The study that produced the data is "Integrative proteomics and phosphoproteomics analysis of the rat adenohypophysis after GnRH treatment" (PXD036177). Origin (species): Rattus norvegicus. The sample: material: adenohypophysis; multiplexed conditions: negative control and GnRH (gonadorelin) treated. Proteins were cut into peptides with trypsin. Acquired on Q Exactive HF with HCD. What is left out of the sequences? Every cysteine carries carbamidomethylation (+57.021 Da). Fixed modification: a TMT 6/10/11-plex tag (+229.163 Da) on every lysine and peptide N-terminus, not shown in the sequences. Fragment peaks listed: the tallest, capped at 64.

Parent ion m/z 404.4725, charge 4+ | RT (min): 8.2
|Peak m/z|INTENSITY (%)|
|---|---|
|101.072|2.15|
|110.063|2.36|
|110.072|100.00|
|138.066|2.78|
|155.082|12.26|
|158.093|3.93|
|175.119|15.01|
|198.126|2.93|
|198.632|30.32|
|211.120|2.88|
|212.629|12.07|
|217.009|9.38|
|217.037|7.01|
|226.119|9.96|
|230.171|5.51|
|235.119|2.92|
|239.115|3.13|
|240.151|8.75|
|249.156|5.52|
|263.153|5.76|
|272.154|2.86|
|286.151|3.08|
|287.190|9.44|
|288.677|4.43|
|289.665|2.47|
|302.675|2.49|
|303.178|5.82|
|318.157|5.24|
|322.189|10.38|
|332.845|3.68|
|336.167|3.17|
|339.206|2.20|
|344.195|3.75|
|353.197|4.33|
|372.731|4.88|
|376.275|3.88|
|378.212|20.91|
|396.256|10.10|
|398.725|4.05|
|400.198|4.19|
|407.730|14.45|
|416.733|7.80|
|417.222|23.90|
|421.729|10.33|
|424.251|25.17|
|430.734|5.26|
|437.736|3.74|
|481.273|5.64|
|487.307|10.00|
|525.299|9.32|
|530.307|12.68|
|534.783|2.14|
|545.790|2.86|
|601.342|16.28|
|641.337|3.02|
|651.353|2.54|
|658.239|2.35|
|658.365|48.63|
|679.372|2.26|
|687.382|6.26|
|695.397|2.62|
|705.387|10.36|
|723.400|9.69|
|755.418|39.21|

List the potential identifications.
GHTPTHPGALNQR
Assignment confidence: 99%

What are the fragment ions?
{"101.072": "imm. Q", "110.072": "imm. H", "155.082": "int(PG)", "158.093": "y1-NH3", "175.119": "y1", "211.120": "int(HT-CO)", "212.629": "b2²⁺", "226.119": "int(PGA)", "230.171": "cleaved tag", "235.119": "int(HP)", "239.115": "int(HT)", "263.153": "b3²⁺", "286.151": "y2-NH3", "287.190": "b1", "302.675": "b4-H2O²⁺", "303.178": "y2", "318.157": "int(HTP-H2O)", "336.167": "int(HTP)", "339.206": "int(PGAL)", "353.197": "b5-H2O²⁺", "378.212": "y7²⁺", "396.256": "a2", "400.198": "y3-NH3", "417.222": "y3", "421.729": "b6-H2O²⁺", "424.251": "b2", "430.734": "b6²⁺", "525.299": "b3", "530.307": "y4", "545.790": "y10²⁺", "601.342": "y5", "641.337": "y6-NH3", "658.365": "y6", "705.387": "b5-H2O", "723.400": "b5", "755.418": "y7"}

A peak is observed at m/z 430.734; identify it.
The m/z 430.734 peak is b6²⁺, meaning the first 6 residues (GHTPTH), charge 2+.

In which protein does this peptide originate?
Heparan sulfate proteoglycan 2 (Hspg2, F1LTJ5), residues 664 to 676.

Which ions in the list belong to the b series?
b1, b2, b3, b5 and b6.

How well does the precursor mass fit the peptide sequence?
Calculated m/z 404.4720 implies an error of +1.2 ppm.